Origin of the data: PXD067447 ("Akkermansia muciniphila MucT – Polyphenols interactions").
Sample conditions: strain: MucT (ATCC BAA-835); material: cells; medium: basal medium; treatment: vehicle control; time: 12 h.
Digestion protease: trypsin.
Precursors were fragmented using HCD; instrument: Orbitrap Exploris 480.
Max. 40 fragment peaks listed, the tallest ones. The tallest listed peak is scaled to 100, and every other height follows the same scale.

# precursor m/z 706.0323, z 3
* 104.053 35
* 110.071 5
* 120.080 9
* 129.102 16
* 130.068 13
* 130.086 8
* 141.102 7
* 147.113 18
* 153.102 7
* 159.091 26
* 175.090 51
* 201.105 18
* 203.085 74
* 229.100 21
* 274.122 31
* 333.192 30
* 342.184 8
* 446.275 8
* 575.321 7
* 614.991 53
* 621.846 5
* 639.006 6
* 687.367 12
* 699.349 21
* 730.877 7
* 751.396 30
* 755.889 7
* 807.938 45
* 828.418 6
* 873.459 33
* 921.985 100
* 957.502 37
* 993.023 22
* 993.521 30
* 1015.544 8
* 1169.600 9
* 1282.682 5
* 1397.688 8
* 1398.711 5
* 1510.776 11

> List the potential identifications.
{"MAAPMIQMARPTIEELWK": "99%"}

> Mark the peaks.
104.053 (M immonium) | 129.102 (y1-H2O) | 130.086 (y1-NH3) | 147.113 (y1) | 159.091 (W immonium) | 175.090 (a2) | 201.105 (PM-CO internal) | 203.085 (b2) | 229.100 (PM internal) | 274.122 (b3) | 333.192 (y2) | 342.184 (PMI internal) | 446.275 (y3) | 575.321 (y4) | 614.991 (y15^3+) | 621.846 (y10^2+) | 687.367 (y11^2+) | 751.396 (y12^2+) | 807.938 (y13^2+) | 873.459 (y14^2+) | 921.985 (y15^2+) | 957.502 (y16^2+) | 993.023 (y17^2+) | 993.521 (y17^2+ isotope) | 1015.544 (y8)